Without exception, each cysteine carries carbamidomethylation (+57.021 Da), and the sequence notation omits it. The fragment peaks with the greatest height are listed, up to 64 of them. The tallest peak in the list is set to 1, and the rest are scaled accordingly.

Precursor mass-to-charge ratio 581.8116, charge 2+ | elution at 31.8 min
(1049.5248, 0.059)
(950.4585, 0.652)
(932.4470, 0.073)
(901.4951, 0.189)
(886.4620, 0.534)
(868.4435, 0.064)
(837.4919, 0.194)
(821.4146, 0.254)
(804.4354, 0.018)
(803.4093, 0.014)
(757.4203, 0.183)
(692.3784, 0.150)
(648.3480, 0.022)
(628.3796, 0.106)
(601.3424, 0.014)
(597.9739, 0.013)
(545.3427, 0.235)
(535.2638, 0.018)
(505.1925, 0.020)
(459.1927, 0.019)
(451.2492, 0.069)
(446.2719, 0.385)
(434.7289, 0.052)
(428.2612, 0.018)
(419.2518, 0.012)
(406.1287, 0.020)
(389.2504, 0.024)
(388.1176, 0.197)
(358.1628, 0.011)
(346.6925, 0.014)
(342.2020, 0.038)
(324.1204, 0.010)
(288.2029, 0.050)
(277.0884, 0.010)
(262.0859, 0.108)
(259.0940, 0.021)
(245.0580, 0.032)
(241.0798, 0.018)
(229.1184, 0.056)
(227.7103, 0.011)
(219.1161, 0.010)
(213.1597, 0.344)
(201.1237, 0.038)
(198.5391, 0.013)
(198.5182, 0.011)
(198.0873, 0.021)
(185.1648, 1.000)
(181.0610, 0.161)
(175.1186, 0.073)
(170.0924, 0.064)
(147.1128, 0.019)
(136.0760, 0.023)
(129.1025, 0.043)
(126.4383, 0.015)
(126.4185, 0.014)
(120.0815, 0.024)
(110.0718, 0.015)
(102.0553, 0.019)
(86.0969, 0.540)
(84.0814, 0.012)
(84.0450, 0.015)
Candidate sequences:
- LVEEM[+15.9949]VGTIR [almost certain, 99%]
Modified residues: oxidation on M5
Calculated monoisotopic mass: 1161.6064 Da
Backbone bonds with an ion: 9 of 9
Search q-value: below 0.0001
Source protein: NodB homology domain-containing protein (SMACR_07866, A0A8S8ZJE6)
Position in protein: 288-297
Neutral mass: 1161.609 Da
Order taken from the database: none
Fragment annotation:
(1049.5248, 0.059) [y9]
(950.4585, 0.652) [y8]
(932.4470, 0.073) [y8-H2O]
(901.4951, 0.189) [?]
(886.4620, 0.534) [y8-CH4SO]
(868.4435, 0.064) [?]
(837.4919, 0.194) [?]
(821.4146, 0.254) [y7]
(804.4354, 0.018) [?]
(803.4093, 0.014) [y7-H2O]
(757.4203, 0.183) [y7-CH4SO]
(692.3784, 0.150) [y6]
(648.3480, 0.022) [?]
(628.3796, 0.106) [y6-CH4SO]
(601.3424, 0.014) [?]
(597.9739, 0.013) [?]
(545.3427, 0.235) [y5]
(535.2638, 0.018) [?]
(505.1925, 0.020) [int. VEEM[+15.9949]]
(459.1927, 0.019) [?]
(451.2492, 0.069) [?]
(446.2719, 0.385) [y4]
(434.7289, 0.052) [?]
(428.2612, 0.018) [y4-H2O]
(419.2518, 0.012) [?]
(406.1287, 0.020) [int. EEM[+15.9949]]
(389.2504, 0.024) [y3]
(388.1176, 0.197) [int. EEM[+15.9949]-H2O]
(358.1628, 0.011) [int. VEE]
(346.6925, 0.014) [y6++]
(342.2020, 0.038) [b3]
(324.1204, 0.010) [?]
(288.2029, 0.050) [y2]
(277.0884, 0.010) [?]
(262.0859, 0.108) [?]
(259.0940, 0.021) [int. EE]
(245.0580, 0.032) [?]
(241.0798, 0.018) [int. EE-H2O]
(229.1184, 0.056) [int. VE]
(227.7103, 0.011) [?]
(219.1161, 0.010) [?]
(213.1597, 0.344) [b2]
(201.1237, 0.038) [int. VE-CO]
(198.5391, 0.013) [?]
(198.5182, 0.011) [?]
(198.0873, 0.021) [?]
(185.1648, 1.000) [a2]
(181.0610, 0.161) [?]
(175.1186, 0.073) [y1]
(170.0924, 0.064) [?]
(147.1128, 0.019) [?]
(136.0760, 0.023) [?]
(129.1025, 0.043) [?]
(126.4383, 0.015) [?]
(126.4185, 0.014) [?]
(120.0815, 0.024) [?]
(110.0718, 0.015) [?]
(102.0553, 0.019) [imm E]
(86.0969, 0.540) [imm L/I]
(84.0814, 0.012) [?]
(84.0450, 0.015) [imm E-H2O]

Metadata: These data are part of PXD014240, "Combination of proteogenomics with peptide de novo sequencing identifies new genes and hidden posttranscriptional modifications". Biological source: Sordaria macrospora. The sample: strain: R19027 (wild type); genotype: wild type; genome: PRJNA391581; material: mycelium; time: 7 days; medium: BMM liquid medium; method: trypsin digestion, pH 8. The proteins underwent trypsin digestion.